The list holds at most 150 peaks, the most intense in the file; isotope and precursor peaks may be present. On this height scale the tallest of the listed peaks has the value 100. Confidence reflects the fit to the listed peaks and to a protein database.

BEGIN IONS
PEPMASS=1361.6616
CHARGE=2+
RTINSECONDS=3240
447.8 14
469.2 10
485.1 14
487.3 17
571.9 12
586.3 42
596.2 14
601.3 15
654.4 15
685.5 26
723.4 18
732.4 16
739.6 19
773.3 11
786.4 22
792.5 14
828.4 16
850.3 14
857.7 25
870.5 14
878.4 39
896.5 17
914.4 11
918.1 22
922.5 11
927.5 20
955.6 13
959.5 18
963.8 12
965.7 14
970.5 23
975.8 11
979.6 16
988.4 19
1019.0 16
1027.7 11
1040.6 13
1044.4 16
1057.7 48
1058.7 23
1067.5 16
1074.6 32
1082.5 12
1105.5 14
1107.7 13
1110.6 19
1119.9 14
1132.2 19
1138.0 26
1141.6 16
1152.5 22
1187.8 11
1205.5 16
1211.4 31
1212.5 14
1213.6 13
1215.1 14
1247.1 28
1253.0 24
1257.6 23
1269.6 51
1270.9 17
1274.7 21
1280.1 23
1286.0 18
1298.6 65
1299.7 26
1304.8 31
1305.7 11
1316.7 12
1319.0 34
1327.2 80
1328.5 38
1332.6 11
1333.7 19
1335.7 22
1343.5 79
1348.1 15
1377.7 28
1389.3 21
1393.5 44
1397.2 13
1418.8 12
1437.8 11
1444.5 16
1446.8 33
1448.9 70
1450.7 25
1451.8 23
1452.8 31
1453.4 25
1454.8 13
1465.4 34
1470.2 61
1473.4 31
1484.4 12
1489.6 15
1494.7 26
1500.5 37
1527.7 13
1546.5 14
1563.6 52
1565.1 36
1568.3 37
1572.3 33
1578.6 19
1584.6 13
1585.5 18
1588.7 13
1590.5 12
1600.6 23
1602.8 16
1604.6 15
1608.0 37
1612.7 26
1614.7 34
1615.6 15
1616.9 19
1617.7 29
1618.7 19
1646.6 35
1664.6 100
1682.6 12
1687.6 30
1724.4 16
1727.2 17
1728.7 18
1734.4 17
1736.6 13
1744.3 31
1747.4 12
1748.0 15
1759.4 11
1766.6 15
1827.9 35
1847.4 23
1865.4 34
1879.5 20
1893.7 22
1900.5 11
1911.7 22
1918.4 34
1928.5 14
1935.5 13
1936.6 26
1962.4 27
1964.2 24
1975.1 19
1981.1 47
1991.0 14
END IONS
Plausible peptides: {"VLWLGDC[Carbamidomethyl]DVTDSGC[Carbamidomethyl]SSLATVLLANR": "99%"}
Modified residues: carbamidomethylation on C7 and carbamidomethylation on C14
Chemical formula: C115H188N32O40S2
Intensity explained: 17%
Protein: Ribonuclease inhibitor (Rnh1, P29315)
Residues: 369-393
Protein's organism: Rattus norvegicus
Ions assigned: 586.3 -> y5, 685.5 -> y6, 786.4 -> y7, 959.5 -> b8, 970.5 -> y9, 1057.7 -> y10, 1058.7 -> y10 isotope, 1274.7 -> b11, 1304.8 -> y12, 1305.7 -> y12 isotope, 1343.5 -> b12-18, 1448.9 -> y14, 1563.6 -> y15, 1578.6 -> b14, 1664.6 -> y16

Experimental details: Sample origin: Rattus norvegicus. Conditions of this sample: strain: Brown Norway; material: retina. The proteins were cleaved with trypsin. Instrument: LTQ Orbitrap Velos. Low-resolution MS/MS; allow 0.5 m/z on fragment masses.